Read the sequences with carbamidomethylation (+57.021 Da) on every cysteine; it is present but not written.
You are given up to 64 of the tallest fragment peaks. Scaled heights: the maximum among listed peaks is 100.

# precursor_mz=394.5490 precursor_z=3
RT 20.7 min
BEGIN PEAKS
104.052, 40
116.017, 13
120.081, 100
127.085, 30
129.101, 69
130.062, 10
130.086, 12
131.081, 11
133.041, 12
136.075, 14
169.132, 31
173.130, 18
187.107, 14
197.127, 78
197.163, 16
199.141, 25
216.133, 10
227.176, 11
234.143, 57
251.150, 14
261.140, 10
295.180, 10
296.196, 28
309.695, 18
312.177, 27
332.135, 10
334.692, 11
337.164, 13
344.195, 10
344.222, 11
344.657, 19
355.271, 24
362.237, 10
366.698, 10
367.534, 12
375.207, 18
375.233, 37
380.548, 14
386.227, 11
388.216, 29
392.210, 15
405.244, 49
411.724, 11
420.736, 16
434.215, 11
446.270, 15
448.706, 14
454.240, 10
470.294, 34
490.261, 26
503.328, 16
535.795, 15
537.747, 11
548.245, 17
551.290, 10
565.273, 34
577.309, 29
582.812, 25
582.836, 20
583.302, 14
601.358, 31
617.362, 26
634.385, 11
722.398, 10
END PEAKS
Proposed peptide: KLLDFCK[+43.0058]SK
Confidence in the match: very likely
Lower-ranked matches: none close
Modified residues: carbamylation on K7 | Chemical formula: C52H88N14O15S | Error: -1.9 ppm | Explained intensity: 36% | Backbone bonds with an ion: 5 of 8 | Measured neutral mass: 1180.625 Da
Labelled peaks: imm(F) (120.081) | y1-H2O (129.101) | y1-NH3 (130.086) | imm(C(cam)) (133.041) | b3-H2O²⁺ (169.132) | y2-H2O (216.133) | y2 (234.143) | b3 (355.271) | y3-NH3 (388.216) | y3 (405.244) | b4 (470.294) | y4-NH3 (548.245) | y4 (565.273) | b5 (617.362)

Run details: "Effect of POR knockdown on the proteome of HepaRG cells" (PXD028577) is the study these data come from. The specimen is from Homo sapiens. Sample conditions: strain: HepaRG; material: differentiated HepaRG cells. Enzyme used for proteolysis: trypsin. Data acquired on 6550 iFunnel Q-TOF LC/MS.